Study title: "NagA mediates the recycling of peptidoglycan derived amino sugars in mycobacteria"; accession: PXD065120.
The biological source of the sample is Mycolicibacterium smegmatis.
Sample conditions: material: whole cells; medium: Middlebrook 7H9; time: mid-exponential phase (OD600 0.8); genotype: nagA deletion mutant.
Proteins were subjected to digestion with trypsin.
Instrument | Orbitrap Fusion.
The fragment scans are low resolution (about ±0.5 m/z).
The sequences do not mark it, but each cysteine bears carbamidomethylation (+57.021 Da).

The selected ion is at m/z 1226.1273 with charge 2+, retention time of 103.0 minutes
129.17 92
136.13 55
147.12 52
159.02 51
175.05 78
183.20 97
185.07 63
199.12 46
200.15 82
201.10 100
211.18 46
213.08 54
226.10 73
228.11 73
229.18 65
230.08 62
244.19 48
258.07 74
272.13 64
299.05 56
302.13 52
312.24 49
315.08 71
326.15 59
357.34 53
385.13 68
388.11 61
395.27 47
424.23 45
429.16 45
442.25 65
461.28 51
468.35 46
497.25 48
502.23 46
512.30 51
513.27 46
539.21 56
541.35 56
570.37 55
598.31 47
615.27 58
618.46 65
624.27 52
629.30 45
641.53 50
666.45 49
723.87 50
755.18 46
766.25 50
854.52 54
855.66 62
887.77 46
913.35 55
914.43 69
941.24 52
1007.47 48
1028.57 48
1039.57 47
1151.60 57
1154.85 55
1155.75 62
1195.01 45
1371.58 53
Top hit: DLVNAGAVELVAATVDHGVSSEAAR
Confidence: 0.90
Modifications: none
Calculated mass: 2450.2401 Da
Explained intensity: 17%
Bonds covered: 5 of 24
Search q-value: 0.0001
Protein: Aspartyl/glutamyl-tRNA(Asn/Gln) amidotransferase subunit B (gatB, A0QUX1)
Organism: Mycolicibacterium smegmatis
Neutral mass: 2450.240 Da
Assigned peaks: 175.05 y1+ | 201.10 a2+ | 211.18 b2-H2O+ | 228.11 y2-H2O+ | 424.23 b4-H2O+ | 442.25 b4+ | 570.37 b6+ | 624.27 b7-NH3+ | 913.35 y9+ | 1028.57 y10+